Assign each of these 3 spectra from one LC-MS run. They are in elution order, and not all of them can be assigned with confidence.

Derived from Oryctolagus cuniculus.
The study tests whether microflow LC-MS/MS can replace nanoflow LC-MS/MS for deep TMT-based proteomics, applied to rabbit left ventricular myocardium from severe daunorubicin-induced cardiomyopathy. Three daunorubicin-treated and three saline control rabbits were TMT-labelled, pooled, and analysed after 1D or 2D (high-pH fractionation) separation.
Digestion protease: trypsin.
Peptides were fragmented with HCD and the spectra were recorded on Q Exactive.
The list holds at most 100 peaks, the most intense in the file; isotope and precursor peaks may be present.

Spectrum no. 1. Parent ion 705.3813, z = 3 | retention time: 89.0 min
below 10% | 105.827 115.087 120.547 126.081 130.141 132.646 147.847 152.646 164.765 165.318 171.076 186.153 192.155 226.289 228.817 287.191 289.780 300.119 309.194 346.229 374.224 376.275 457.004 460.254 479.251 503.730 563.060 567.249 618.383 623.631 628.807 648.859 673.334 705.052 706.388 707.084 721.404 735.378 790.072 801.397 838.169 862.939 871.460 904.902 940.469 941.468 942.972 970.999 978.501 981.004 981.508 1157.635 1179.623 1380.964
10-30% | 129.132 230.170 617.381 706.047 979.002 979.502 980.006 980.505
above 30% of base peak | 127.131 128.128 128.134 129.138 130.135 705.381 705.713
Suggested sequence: [+229.1629]-GSP[+15.9949]GEAGRP[+15.9949]GEAGLP[+15.9949]GAK[+229.1629], tentative, 40%; or none of these, tentative, 60%
Assigned peaks: 128.13 (tag reporter) | 129.14 (tag reporter) | 705.38 (precursor+++) | 130.14 (tag reporter) | 127.13 (tag reporter) | 705.71 (precursor+++ 13C) | 128.13 (tag reporter) | 230.17 (intact tag) | 129.13 (tag reporter) | 617.38 (y4) | 706.05 (precursor+++ 13C2) | 346.23 (a2) | 721.40 (y13++) | 706.39 (precursor+++ 13C3) | 130.14 (tag reporter) | 287.19 (b1) | 376.28 (y1) | 374.22 (b2) | 300.12 (P[+15.9949]GE internal) | 618.38 (y4 13C) | 673.33 (b5) | 309.19 (y4++) | 940.47 (b8-NH3) | 801.40 (b7) | 628.81 (b11++) | 648.86 (y11-NH3++) | 1157.64 (y10) | 941.47 (b8-NH3 13C) | 479.25 (b8++)

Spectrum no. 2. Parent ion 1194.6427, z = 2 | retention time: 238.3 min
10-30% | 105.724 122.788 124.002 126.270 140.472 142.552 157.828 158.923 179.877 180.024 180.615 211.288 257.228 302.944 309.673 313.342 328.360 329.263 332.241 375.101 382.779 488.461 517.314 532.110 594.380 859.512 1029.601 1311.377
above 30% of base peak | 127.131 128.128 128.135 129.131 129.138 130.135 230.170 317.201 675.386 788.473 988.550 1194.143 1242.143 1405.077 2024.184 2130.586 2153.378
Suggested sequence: [+229.1629]-SLSASLAEPDFVMTDFAK[+229.1629] at M+1, fair, 80%; or none of these, speculative, 20%
Assigned peaks: 128.13 (tag reporter) | 129.14 (tag reporter) | 230.17 (intact tag) | 130.14 (tag reporter) | 127.13 (tag reporter) | 128.14 (tag reporter) | 129.13 (tag reporter) | 988.55 (b8) | 788.47 (b6) | 317.20 (b1) | 675.39 (b5) | 594.38 (y3) | 859.51 (b7) | 517.31 (b3)

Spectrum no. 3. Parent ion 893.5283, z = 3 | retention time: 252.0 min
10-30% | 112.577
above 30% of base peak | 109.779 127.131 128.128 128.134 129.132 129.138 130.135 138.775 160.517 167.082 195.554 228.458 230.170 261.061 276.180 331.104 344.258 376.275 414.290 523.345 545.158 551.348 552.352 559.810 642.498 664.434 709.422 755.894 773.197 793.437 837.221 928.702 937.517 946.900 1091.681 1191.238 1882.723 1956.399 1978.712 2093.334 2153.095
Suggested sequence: [+229.1629]-IAHILNLSPPLNLNPMWFK[+229.1629] at M+2, good, 90%
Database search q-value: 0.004
Species: Oryctolagus cuniculus
Assigned peaks: 551.35 (b3) | 128.13 (tag reporter) | 130.14 (tag reporter) | 129.13 (tag reporter) | 127.13 (tag reporter) | 937.52 (y5) | 414.29 (b2) | 552.35 (b3 13C) | 230.17 (intact tag) | 709.42 (y3) | 523.35 (y2) | 664.43 (b4) | 128.13 (tag reporter) | 276.18 (b3++) | 129.14 (tag reporter) | 793.44 (y11++) | 1091.68 (b8) | 376.28 (y1)